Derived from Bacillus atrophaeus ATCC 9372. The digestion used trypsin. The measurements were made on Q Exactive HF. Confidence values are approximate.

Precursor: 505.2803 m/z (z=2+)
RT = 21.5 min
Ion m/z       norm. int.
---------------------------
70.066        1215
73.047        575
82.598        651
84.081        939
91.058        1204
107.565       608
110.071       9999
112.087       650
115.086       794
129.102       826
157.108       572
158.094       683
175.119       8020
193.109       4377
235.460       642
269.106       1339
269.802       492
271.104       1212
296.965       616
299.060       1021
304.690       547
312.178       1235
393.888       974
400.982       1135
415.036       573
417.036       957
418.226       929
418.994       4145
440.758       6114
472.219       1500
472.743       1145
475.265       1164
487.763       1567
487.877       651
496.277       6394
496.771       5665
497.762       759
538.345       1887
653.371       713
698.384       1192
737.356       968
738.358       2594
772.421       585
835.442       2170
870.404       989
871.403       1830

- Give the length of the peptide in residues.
  Length: 8 residues.

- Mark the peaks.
  175.12 y1, 312.18 y2, 538.35 y4, 653.37 y5, 440.76 y7(2+), 472.22 b4, 698.38 b6, 835.44 b7, 418.23 b7(2+), 157.11 y1-18, 158.09 y1-17, 496.28 parent-18(2+), 496.77 parent-17(2+), 110.07 Imm-H, 112.09 Imm-R-17

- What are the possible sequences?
  EARDILHR (99%)

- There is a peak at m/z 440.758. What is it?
  The peak at m/z 440.758 is y7(2+): the last 7 residues (ARDILHR), charge 2+.

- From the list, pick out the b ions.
  b4, b6 and b7.

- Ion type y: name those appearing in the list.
  y1, y2, y4, y5 and y7.

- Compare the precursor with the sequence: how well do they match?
  Using the theoretical m/z of 505.2805, one obtains an error of -0.4 ppm.